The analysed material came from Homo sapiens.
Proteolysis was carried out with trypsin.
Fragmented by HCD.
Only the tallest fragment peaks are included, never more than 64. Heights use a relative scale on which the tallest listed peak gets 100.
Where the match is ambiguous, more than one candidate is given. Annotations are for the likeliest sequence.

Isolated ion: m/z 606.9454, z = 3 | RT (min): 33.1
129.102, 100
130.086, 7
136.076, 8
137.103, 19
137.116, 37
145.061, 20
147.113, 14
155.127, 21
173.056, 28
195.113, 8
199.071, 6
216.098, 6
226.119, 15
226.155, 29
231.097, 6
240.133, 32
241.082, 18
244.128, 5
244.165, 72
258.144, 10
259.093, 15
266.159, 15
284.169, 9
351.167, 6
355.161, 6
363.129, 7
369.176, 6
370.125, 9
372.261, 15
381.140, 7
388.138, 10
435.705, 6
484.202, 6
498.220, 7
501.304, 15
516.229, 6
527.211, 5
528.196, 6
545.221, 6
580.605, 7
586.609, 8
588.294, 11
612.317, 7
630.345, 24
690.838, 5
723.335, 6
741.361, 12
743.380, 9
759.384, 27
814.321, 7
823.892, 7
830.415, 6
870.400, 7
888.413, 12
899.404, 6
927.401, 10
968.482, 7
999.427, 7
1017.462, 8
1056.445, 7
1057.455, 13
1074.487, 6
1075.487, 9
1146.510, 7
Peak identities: y1-H2O = 129.102; y1-NH3 = 130.086; a1 = 145.061; y1 = 147.113; b1 = 173.056; y2-H2O = 226.155; y2 = 244.165; y3 = 372.261; y4 = 501.304; int EKEE = 516.229; b4-H2O = 527.211; b4-NH3 = 528.196; b4 = 545.221; y5 = 630.345; y6 = 759.384; y13^2 = 823.892; y8 = 1017.462; y9 = 1146.510
Match: [Carbamyl]-EDKEKEEEEEEKPK
Assignment confidence: 99%
Modifications: carbamylation on the N-terminus | Formula: C74H119N19O34 | Precursor error: -1.3 ppm | Intensity explained: 46% | Cleavages seen: 10 of 13 | Protein match: Caldesmon (CALD1, Q05682) | Residues: 186-199 | Organism: Homo sapiens | Neutral mass: 1817.814 Da | Residues the ladder does not order: D2-E4